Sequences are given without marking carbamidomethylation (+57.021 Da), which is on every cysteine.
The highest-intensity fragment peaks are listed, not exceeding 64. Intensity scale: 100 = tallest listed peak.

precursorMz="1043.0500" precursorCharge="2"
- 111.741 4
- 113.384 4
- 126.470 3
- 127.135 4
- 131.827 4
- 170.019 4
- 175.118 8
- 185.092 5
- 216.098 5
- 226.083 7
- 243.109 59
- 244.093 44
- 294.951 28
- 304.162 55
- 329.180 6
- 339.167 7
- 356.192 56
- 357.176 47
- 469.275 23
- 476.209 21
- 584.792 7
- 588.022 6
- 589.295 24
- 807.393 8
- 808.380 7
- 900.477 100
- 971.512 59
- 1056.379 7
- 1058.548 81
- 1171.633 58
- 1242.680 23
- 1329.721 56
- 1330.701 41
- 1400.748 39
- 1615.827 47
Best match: NQLINTASALSAPTLLGDER selected as M+1
Confidence in the match: highly likely
Formula: C88H150N26O32; Calculated mass: 2083.0909 Da; Intensity explained: 76%; Bond coverage: 13 of 19; Protein: Nucleoporin p54 (NUP54, Q7Z3B4); Residues: 115-134; Organism: Homo sapiens; Measured neutral mass: 2084.085 Da (M+1 peak); Order not fixed by the main ion series: N1-Q2, N5-T6, A7-S8, P13-L15, G17-D18
Annotation: 175.118 -> y1 | 216.098 -> internal-NT | 226.083 -> b2-NH3 | 243.109 -> b2 | 304.162 -> y2 | 329.180 -> internal-INT | 339.167 -> b3-NH3 | 356.192 -> b3 | 357.176 -> internal-SAPT | 469.275 -> b4 | 476.209 -> y4 | 589.295 -> y5 | 900.477 -> y8 | 971.512 -> y9 | 1058.548 -> y10 | 1171.633 -> y11 | 1242.680 -> y12 | 1400.748 -> y14 | 1615.827 -> y16

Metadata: This one is from Homo sapiens. Peptide fragmentation: HCD.